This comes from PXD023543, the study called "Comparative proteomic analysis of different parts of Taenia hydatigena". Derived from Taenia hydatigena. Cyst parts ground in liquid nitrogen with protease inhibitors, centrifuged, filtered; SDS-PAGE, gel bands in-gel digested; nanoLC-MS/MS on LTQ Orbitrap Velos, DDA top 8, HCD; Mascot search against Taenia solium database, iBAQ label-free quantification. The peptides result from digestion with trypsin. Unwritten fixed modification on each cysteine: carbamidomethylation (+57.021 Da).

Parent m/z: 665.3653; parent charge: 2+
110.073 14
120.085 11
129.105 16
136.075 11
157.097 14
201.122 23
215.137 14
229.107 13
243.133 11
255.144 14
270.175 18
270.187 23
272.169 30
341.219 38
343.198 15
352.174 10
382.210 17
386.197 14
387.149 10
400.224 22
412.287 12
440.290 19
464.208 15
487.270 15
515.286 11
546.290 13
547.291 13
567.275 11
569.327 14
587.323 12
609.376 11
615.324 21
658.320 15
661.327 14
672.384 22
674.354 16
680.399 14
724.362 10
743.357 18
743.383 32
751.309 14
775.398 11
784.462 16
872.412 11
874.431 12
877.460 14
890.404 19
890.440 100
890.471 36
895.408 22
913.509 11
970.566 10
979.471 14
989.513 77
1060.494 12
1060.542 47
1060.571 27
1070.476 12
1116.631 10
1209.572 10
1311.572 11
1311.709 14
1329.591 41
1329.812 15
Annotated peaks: y2 (272.169), y4 (400.224), y5 (487.270), y6 (615.324), y7 (743.383), y8 (890.440), y9 (989.513), y10 (1060.542), y11++ (587.323), b2 (157.097), b3 (270.187), b4 (341.219), b5 (440.290), y2-NH3 (255.144), a2 (129.105)
ID: GVIAVFQQSGAPR
Confidence: 99%
Could also be: -
Modifications: none | Monoisotopic mass: 1328.7201 Da | Error: -3.0 ppm | Bond coverage: 9 of 12 | Protein match: Galactokinase (TcWFU_005400, A0ABR4QBB6) | Residues: 152-164 | Stretches of unproven order: G1-V2, G10-A11, P12-R13